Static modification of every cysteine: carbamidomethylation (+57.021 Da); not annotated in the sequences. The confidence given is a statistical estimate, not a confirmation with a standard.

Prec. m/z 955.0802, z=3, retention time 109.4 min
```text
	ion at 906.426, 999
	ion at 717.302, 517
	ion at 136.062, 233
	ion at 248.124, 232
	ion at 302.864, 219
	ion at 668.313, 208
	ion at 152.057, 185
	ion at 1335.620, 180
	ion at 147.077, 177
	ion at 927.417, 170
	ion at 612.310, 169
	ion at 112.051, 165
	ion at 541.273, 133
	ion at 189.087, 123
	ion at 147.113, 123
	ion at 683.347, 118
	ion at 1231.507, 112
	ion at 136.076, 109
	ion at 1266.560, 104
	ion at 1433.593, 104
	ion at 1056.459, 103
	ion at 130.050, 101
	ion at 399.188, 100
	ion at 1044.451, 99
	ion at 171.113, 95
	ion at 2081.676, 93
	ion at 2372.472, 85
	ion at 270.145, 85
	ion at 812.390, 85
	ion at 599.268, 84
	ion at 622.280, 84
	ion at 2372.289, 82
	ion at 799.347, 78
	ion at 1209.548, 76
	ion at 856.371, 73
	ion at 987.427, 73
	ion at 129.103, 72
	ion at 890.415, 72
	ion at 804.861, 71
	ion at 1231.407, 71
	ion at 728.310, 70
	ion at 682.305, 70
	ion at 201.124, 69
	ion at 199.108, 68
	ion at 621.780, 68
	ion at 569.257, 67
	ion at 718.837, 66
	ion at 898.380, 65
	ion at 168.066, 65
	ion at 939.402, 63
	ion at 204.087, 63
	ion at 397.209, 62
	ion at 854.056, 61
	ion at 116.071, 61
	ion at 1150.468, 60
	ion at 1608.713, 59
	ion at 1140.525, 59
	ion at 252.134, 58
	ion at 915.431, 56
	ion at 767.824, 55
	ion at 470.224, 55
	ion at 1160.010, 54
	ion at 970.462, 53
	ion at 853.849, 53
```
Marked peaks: 147.077 = y1; 248.124 = y2; 541.273 = y5; 612.310 = y6; 683.347 = y7; 812.390 = y8; 927.417 = y9; 1056.459 = y10; 1433.593 = y13; 717.302 = y13++; 767.824 = y14++; 853.849 = y16++; 189.087 = b2; 987.427 = b10; 1044.451 = b11; 130.050 = y1-NH3; 1335.620 = y13-H3PO4; 668.313 = y13-H3PO4++; 718.837 = y14-H3PO4++; 1608.713 = y16-H3PO4; 804.861 = y16-H3PO4++; 569.257 = b6-H2O; 898.380 = b9-H2O; 171.113 = internal GI; 199.108 = internal TP; 201.124 = internal VT; 252.134 = internal PTA-H2O; 270.145 = internal PTA; 399.188 = internal PTAE; 470.224 = internal PTAEA; 599.268 = internal PTAEAE
Potential peptides: {"STPTAEAEEAGIGDTPS[+79.9663]LEDEAAGHVTQ": 0.99}
PTMs: phosphorylation on S17 | Precursor error: +3.7 ppm | Matched intensity: 48% | Backbone bonds with an ion: 14 of 27 | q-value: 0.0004 | Species: Homo sapiens | Residues whose order the peaks leave open: S1-T2, P3-A10, G13-D14, P16-L18, G24-V26

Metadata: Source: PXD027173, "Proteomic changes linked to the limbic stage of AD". Species: Homo sapiens. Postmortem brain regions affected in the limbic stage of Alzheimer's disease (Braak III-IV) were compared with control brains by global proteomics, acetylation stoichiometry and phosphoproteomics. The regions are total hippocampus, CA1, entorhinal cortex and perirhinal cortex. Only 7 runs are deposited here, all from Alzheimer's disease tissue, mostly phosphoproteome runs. The sample: material: brain tissue, entorhinal cortex; clinical group: Alzheimer's disease (Braak stage III-IV); extract: Fe(III)-IMAC phosphopeptide enrichment. The peptides come from proteins digested with trypsin. Instrument: Q Exactive HF, HCD.